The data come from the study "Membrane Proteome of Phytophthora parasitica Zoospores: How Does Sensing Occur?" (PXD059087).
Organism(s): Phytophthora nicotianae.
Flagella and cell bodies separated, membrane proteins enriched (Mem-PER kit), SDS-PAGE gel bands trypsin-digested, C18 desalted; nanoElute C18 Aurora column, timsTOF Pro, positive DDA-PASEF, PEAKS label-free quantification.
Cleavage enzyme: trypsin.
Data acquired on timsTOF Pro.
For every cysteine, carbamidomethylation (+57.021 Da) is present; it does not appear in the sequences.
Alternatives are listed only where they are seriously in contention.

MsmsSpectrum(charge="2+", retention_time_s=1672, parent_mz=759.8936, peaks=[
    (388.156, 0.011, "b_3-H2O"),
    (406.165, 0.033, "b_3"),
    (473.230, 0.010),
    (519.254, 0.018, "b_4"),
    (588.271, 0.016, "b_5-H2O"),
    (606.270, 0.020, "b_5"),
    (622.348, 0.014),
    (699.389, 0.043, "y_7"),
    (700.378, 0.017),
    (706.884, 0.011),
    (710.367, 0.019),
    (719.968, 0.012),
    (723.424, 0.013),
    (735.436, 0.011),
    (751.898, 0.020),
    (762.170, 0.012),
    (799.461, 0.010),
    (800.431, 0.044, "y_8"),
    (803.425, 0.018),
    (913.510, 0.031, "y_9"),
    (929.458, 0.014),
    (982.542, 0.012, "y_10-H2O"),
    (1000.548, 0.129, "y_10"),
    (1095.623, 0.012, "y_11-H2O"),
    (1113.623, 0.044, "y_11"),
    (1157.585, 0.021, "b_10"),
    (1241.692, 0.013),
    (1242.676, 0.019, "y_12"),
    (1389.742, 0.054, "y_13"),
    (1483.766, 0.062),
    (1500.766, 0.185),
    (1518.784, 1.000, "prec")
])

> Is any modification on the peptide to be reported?
No reportable modification.

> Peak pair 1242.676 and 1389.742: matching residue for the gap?
The gap is 147.066, which matches phenylalanine (F), residue mass 147.068.

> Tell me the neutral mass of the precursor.
Applying (m/z − 1.00728) × 2 yields 1517.773 Da.

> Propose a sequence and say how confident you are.
#1 EFEISLTHSLASGK: almost certain

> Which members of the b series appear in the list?
b3, b4, b5 and b10.